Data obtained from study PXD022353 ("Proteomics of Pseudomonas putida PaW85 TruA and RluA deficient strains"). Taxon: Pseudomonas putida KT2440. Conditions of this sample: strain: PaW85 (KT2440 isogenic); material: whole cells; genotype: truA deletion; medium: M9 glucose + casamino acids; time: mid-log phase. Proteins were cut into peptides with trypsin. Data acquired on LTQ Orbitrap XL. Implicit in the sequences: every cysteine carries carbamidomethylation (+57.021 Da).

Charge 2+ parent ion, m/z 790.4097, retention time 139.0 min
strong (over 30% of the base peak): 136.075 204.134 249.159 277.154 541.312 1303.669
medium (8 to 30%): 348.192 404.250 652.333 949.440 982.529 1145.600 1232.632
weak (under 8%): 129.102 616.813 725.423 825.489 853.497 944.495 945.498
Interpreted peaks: 204.134 y2 +GK | 404.250 y4 +SI | 541.312 y5 +H | 725.423 y7 +AI | 853.497 y8 +Q | 982.529 y9 +E | 1145.600 y10 +Y | 1232.632 y11 +S | 616.813 y11++ | 1303.669 y12 +A | 652.333 y12++ | 277.154 b2 +YL | 348.192 b3 +A | 129.102 y1-H2O | 249.159 a2 | 136.075 immonium Y
First choice: YLASYEQAIHSIGK (firm)
Molecular formula: C72H110N18O22
Bond coverage: 9 of 13
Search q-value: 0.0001
Organism: Pseudomonas putida
Stretches of unproven order: Y1-L2, A8-I9, S11-I12, G13-K14